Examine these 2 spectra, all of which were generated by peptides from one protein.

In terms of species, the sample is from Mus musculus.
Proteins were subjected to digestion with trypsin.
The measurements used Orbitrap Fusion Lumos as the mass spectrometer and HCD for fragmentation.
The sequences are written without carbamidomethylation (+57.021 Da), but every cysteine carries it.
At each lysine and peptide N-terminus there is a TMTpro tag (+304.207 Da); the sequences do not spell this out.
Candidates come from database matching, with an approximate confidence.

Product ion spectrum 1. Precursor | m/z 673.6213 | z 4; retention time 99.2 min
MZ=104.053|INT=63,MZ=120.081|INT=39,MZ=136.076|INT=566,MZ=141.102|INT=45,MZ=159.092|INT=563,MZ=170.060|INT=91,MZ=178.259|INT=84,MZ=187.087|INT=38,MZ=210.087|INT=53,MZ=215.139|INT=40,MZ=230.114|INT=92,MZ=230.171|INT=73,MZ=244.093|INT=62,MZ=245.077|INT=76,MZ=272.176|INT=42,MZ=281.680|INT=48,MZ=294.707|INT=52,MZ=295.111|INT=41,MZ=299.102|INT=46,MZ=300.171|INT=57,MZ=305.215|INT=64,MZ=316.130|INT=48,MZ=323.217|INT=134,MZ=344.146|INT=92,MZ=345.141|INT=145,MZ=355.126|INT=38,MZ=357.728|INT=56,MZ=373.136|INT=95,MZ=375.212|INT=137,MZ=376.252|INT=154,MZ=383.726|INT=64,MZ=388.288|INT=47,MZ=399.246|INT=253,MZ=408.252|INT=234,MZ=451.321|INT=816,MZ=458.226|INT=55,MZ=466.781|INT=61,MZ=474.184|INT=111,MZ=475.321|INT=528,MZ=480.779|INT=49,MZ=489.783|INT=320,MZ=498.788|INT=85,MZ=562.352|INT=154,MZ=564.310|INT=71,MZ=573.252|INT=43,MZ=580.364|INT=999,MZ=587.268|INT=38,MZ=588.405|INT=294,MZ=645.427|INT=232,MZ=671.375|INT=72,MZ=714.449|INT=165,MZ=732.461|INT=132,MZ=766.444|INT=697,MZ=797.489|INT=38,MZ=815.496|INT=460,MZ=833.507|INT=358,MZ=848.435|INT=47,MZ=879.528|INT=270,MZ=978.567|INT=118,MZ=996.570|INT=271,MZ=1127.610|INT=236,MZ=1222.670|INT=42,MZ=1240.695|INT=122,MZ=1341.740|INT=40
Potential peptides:
- AVIGSTYMLTQDEVLWEK - 0.99
Fragment assignments: y2 = 580.364, y1 = 451.321, y3 = 766.444, imm(Y) = 136.076, imm(W) = 159.092, b2 = 475.321, b6-H2O = 815.496, b6 = 833.507, b3 = 588.405, b7 = 996.570, y4 = 879.528, b8 = 1127.610, b4 = 645.427, b5-H2O = 714.449, y2-H2O = 562.352, b1 = 376.252, internal-TQD = 345.141, y3-NH3 2+ = 375.212, b5 = 732.461, b9 = 1240.695, b7-H2O = 978.567, internal-TQDE = 474.184, internal-QDE = 373.136, internal-TQ = 230.114, internal-DEV = 344.146, internal-DE = 245.077, y3 2+ = 383.726, tag ion = 305.215, imm(M) = 104.053, internal-QD = 244.093, internal-LW = 300.171, internal-LTQD = 458.226, y2-H2O 2+ = 281.680, internal-WE = 316.130, internal-LW-CO = 272.176, y7 = 1222.670, internal-YM = 295.111, b10 = 1341.740, internal-LT = 215.139, internal-QDE-H2O = 355.126

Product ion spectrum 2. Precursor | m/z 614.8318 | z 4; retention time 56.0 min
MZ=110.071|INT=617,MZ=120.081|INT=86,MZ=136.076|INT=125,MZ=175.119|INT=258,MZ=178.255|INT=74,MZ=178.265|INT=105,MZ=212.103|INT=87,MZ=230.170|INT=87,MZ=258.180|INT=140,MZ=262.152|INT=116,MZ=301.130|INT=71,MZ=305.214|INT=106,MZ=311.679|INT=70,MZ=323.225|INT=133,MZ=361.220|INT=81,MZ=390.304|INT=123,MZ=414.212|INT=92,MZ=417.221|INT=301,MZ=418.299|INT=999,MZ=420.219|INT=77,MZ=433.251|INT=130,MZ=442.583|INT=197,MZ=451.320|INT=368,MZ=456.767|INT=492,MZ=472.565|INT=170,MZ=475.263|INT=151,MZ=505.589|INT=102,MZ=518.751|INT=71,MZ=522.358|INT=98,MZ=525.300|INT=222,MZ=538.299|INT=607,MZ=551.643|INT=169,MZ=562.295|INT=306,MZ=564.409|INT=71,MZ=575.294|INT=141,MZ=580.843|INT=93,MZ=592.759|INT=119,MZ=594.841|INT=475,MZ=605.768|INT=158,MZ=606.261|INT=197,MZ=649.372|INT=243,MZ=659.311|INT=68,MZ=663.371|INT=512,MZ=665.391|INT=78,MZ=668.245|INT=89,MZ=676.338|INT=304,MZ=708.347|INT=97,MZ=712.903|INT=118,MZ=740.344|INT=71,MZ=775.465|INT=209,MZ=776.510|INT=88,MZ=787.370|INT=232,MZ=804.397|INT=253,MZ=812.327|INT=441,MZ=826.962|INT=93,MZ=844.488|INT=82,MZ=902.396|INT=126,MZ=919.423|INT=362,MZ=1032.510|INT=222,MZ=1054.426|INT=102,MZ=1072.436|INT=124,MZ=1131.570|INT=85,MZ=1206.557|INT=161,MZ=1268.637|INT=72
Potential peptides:
- IPPYHYIHVLDQNSNVSR - 0.99
Fragment assignments: b1 = 418.299, imm(H) = 110.071, b6 2+ = 538.299, b8 2+ = 663.371, b5 2+ = 456.767, b7 2+ = 594.841, y8 = 919.423, y5 = 562.295, y6 = 676.338, y1 = 175.119, y7 = 804.397, y7-NH3 = 787.370, y9 = 1032.510, b4 = 775.465, b8 3+ = 442.583, b11 3+ = 551.643, y4 = 475.263, y8-NH3 = 902.396, imm(Y) = 136.076, a1 = 390.304, b9 2+ = 712.903, y2 = 262.152, tag ion = 305.214, b11 2+ = 826.962, internal-HYI = 414.212, y10 = 1131.570, y3 = 361.220, y11 = 1268.637, internal-YH = 301.130, y6-NH3 = 659.311

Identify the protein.
Major vault protein (Mvp, Q9EQK5).

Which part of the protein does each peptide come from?
IPPYHYIHVLDQNSNVSR (10-27), AVIGSTYMLTQDEVLWEK (400-417).

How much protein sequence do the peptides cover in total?
4%, that is 36 of 861 residues.